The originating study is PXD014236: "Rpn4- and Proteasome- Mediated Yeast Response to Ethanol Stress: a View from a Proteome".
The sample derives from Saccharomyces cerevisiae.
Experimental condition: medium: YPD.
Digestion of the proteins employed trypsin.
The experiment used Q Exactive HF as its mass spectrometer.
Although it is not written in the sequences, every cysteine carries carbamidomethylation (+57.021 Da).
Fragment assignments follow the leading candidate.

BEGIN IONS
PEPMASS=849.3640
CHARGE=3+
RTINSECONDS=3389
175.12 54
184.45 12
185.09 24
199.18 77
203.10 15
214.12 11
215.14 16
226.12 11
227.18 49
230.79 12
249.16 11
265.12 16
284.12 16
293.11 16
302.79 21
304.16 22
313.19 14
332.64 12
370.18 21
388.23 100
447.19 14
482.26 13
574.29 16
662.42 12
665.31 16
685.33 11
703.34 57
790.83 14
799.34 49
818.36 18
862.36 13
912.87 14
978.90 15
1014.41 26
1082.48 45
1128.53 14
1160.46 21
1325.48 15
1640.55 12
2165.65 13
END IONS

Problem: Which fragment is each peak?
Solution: y1 = 175.12, a2 = 199.18, int. VN = 214.12, b2 = 227.18, int. TY = 265.12, int. YE = 293.11, y3 = 388.23, y5 = 574.29, y6-H2O = 685.33, y6 = 703.34, y13-NH3++ = 790.83, y13++ = 799.34, y7 = 818.36, y15-NH3++ = 912.87, y16++ = 978.90, y17++ = 1014.41, y9 = 1082.48, y19++ = 1160.46

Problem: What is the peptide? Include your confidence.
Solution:
* LLYEADEDERDDTYDEADVNR (near certain)